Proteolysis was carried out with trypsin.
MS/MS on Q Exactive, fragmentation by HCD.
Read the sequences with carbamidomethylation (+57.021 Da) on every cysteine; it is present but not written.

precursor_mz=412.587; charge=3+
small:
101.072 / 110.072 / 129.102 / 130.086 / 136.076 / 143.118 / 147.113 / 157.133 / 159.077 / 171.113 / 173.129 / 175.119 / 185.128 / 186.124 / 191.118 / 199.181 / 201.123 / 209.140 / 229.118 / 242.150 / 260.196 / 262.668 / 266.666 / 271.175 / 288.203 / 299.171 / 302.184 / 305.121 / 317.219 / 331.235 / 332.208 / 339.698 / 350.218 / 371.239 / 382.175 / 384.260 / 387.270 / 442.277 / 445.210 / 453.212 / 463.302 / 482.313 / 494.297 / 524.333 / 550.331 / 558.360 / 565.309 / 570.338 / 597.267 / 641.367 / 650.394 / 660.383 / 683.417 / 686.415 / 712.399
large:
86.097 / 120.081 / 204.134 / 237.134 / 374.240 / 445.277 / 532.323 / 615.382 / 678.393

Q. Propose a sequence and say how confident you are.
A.
1) HVLLSAGLAGIGK	high

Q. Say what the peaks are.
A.
86.097,imm. L/I
445.277,y5+
204.134,y2+
374.240,y4+
678.393,b7+
237.134,b2+
615.382,y7+
532.323,b5-H2O+
143.118,int. GL-CO
350.218,b3+
147.113,y1+
110.072,imm. H
129.102,y1-H2O+
209.140,a2+
463.302,b4+
332.208,b3-H2O+
550.331,b5+
317.219,y3+
302.184,b6-H2O++
266.666,b5-H2O++
186.124,y2-H2O+
558.360,y6+
171.113,int. GL
242.150,int. AGL
130.086,y1-NH3+
299.171,int. GLAG
201.123,int. LS
686.415,y8+
159.077,int. SA
650.394,a7+
660.383,b7-H2O+
173.129,int. LS-CO
339.698,b7++
Another precursor seems to contribute: LAFYAIK/2 at m/z 413.25, with b2+ 185.128, y2+ 260.196, y3+ 331.235, y4+ 494.297, y5+ 641.367, y6+ 712.399